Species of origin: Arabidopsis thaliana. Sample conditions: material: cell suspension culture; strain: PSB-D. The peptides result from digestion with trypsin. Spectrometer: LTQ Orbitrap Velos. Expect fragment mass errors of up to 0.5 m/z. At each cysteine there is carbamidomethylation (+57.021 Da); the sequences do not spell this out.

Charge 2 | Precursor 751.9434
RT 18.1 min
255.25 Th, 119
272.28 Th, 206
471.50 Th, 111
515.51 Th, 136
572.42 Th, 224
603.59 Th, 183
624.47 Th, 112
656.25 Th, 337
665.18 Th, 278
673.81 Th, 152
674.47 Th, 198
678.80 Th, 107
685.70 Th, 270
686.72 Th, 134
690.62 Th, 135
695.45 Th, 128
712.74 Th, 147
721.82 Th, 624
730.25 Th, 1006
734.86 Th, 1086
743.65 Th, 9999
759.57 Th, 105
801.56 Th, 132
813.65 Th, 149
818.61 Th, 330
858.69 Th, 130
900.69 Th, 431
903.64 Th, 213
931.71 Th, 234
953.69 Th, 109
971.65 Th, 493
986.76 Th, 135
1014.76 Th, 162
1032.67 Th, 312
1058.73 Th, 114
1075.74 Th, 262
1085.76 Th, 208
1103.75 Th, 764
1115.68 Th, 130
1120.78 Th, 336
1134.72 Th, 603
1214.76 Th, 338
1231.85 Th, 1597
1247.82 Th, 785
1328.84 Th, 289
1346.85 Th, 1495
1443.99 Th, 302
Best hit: RVIYASQITAKPR (prob. 99%)
Modifications: none | Theoretical neutral mass: 1501.8729 Da | Explained intensity: 35% | Bonds covered: 10 of 12 | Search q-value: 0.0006 | From protein: Elongation factor 2 (LOS1, Q9ASR1) | Protein positions: 712-724 | Organism: Arabidopsis thaliana | Order taken from the database: S6-Q7, P12-R13
Ions assigned: 272.28 [y2], 572.42 [y5], 685.70 [y6], 686.72 [y6 13C], 801.56 [b7-17], 818.61 [b7], 900.69 [y8], 903.64 [a8], 931.71 [b8], 953.69 [y9-18], 971.65 [y9], 1032.67 [b9], 1075.74 [a10], 1085.76 [b10-18], 1103.75 [b10], 1134.72 [y10], 1214.76 [b11-17], 1231.85 [b11], 1247.82 [y11], 1346.85 [y12]